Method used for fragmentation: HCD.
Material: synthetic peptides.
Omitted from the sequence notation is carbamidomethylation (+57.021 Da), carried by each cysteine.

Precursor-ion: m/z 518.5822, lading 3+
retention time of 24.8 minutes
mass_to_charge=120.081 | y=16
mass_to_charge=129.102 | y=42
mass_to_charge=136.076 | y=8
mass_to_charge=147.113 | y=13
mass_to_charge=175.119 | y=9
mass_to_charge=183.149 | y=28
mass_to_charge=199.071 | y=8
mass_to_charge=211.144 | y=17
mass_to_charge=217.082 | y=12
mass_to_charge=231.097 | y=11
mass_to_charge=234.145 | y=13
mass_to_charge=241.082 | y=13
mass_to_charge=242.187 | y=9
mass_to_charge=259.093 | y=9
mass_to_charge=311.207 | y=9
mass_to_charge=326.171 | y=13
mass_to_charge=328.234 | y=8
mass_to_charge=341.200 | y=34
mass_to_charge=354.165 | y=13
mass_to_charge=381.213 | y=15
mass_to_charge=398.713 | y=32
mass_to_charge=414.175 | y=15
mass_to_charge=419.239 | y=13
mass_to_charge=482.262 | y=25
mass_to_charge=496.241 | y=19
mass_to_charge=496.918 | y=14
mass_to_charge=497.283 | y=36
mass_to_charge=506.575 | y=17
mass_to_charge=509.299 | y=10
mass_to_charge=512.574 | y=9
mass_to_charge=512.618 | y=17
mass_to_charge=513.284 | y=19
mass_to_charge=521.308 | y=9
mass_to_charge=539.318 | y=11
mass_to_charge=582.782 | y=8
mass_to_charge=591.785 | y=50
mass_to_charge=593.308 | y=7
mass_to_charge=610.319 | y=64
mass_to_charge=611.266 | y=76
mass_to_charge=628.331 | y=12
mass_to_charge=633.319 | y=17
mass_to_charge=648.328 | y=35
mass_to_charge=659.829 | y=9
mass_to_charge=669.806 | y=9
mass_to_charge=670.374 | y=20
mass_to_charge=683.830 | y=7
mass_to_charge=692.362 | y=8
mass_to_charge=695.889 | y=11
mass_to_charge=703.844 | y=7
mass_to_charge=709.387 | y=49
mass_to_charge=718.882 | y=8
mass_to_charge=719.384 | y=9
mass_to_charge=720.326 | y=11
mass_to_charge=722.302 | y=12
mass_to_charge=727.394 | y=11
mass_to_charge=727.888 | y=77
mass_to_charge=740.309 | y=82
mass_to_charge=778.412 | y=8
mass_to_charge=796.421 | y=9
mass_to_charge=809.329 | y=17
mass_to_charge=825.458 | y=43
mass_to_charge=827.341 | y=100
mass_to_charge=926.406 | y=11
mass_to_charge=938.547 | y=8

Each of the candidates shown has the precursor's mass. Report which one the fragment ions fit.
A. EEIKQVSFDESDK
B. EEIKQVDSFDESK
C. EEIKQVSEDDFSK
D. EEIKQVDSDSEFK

C, namely EEIKQVSEDDFSK.

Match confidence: very strong
Fragment assignments: 147.11 = y1 +K; 234.15 = y2 +S; 381.21 = y3 +F; 496.24 = y4 +D; 611.27 = y5 +D; 740.31 = y6 +E; 827.34 = y7 +S; 414.18 = y7^2; 926.41 = y8 +V; 591.79 = y10^2 +KQ; 648.33 = y11^2 +I; 259.09 = b2 +EE; 628.33 = b5 +IKQ; 727.39 = b6 +V; 129.10 = y1-H2O; 722.30 = y6-H2O; 809.33 = y7-H2O; 582.78 = y10-H2O^2; 703.84 = y12-H2O^2; 241.08 = b2-H2O; 354.17 = b3-H2O; 482.26 = b4-H2O; 610.32 = b5-H2O; 709.39 = b6-H2O; 796.42 = b7-H2O; 398.71 = b7-H2O^2; 231.10 = a2; 512.57 = p-H2O^3; 199.07 = internal SE-H2O; 217.08 = internal SE; 242.19 = internal IK; 120.08 = F immonium